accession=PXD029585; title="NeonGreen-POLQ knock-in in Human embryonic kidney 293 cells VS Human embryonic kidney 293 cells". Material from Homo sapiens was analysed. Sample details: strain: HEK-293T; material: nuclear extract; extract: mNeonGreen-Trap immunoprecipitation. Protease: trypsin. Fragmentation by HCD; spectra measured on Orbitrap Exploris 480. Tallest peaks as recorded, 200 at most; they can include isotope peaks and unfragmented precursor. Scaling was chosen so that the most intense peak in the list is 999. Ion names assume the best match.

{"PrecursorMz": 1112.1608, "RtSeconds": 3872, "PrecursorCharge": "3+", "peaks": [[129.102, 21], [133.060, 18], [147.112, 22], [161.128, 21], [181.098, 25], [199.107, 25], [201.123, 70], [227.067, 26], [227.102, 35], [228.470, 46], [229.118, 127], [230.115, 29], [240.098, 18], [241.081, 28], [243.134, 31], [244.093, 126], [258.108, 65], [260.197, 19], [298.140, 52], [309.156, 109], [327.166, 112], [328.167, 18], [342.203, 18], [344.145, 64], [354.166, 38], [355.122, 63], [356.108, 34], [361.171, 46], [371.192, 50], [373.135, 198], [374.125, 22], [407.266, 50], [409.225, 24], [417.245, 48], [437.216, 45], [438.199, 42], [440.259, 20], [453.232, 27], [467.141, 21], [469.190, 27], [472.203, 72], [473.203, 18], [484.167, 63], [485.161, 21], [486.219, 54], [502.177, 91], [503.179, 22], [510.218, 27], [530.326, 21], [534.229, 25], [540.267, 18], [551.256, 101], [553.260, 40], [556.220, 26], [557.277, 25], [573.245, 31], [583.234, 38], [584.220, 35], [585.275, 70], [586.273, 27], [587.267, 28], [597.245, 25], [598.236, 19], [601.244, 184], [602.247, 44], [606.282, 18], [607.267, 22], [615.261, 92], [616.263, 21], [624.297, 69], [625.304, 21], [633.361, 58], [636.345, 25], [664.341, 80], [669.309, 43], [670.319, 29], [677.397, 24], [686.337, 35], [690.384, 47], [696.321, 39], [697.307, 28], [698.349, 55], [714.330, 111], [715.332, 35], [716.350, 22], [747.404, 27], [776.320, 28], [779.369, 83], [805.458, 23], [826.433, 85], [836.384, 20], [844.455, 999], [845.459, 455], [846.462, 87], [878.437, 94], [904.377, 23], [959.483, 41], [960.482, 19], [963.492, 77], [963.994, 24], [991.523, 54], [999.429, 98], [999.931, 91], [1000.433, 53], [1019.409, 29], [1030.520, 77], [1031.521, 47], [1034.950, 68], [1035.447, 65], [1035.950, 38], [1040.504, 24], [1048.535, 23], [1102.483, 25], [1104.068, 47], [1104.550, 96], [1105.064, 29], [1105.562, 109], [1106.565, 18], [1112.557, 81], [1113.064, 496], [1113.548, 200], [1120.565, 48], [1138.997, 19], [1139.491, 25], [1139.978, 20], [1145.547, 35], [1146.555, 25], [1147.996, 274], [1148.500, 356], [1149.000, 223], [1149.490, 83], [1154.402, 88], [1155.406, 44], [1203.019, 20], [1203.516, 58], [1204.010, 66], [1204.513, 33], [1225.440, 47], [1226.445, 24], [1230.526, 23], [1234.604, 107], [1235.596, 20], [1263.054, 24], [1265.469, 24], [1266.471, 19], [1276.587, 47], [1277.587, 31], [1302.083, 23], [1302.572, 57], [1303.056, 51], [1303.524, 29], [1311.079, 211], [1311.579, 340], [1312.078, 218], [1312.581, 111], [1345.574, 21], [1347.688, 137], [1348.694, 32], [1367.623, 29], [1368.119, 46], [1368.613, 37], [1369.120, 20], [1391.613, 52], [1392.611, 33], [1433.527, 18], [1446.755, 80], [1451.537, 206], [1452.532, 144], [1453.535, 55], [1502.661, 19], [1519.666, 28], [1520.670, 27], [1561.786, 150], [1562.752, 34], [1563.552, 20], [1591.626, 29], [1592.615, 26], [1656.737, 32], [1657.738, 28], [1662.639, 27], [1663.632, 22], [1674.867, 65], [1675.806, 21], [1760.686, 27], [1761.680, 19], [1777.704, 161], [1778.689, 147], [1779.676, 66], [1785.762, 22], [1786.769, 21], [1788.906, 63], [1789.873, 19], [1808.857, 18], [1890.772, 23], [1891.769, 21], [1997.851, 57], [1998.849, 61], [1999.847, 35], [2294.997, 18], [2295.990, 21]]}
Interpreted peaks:
y1	147.112
y2	260.197
y3	407.266
y5	633.361
y6	690.384
y7	747.404
y8	844.455
y9	959.483
y10	1030.520
y11	1145.547
y12	1276.587
y13	1391.613
y14	1519.666
y15	1656.737
y16	1785.762
y18	1997.851
y18 2+	999.429
y19 2+	1034.950
y21	2294.997
y21 2+	1147.996
y24 2+	1311.079
y25 2+	1367.623
b2	229.118
b3	344.145
b4	472.203
b5	601.244
b6	714.330
y1-H2O	129.102
y21-H2O 2+	1138.997
y22-H2O 2+	1203.019
y22-NH3 2+	1203.516
y24-H2O 2+	1302.083
y24-NH3 2+	1302.572
b5-H2O	583.234
b5-NH3	584.220
b6-NH3	697.307
a2	201.123
a6	686.337
internal PT-H2O	181.098
internal PT	199.107
internal PE	227.102
internal TQ	230.115
internal QE-H2O	240.098
internal EL	243.134
internal DQ	244.093
internal QE	258.108
internal PEA	298.140
internal PGGP	309.156
internal PTQ	327.166
internal EDQ-H2O	355.122
internal QEL	371.192
internal EDQ	373.135
internal PGGPE	438.199
internal DQEL	486.219
internal EDQE	502.177
internal PEAPD	510.218
internal PTQPE	553.260
internal PTQPEA	624.297
internal PTQ iso1	328.167
b4 iso1	473.203
internal EDQE iso1	503.179
b5 iso1	602.247
internal PTQPEA iso1	625.304
b6 iso1	715.332
y8 iso1	845.459
y8 iso2	846.462
y9 iso1	960.482
y18 2+ iso1	999.931
y18 2+ iso2	1000.433
y10 iso1	1031.521
y19 2+ iso1	1035.447
y19 2+ iso2	1035.950
y21-H2O 2+ iso1	1139.491
y11 iso1	1146.555
y21 2+ iso1	1148.500
y21 2+ iso2	1149.000
y22-NH3 2+ iso1	1204.010
y22-NH3 2+ iso2	1204.513
y12 iso1	1277.587
y24 2+ iso1	1311.579
y24 2+ iso2	1312.078
y24 2+ iso3	1312.581
y25 2+ iso1	1368.119
y25 2+ iso2	1368.613
y25 2+ iso3	1369.120
y13 iso1	1392.611
y14 iso1	1520.670
y15 iso1	1657.738
y16 iso1	1786.769
y18 iso1	1998.849
y18 iso2	1999.847
y21 iso1	2295.990
Shortlist:
1) VEDQELPTQPEAPDEHQDMDADPGGPEFLK, probability 0.99
Formula: C142H212N36O55S
Calculated monoisotopic mass: 3333.4619 Da
Precursor error: -0.4 ppm
Matched intensity: 57%
Protein match: FLYWCH-type zinc finger-containing protein 1 (FLYWCH1, Q4VC44)
Precursor neutral mass: 3333.461 Da
Order taken from the database: V1-E2, P7-Q9, P10-E11, P13-D14, P26-E27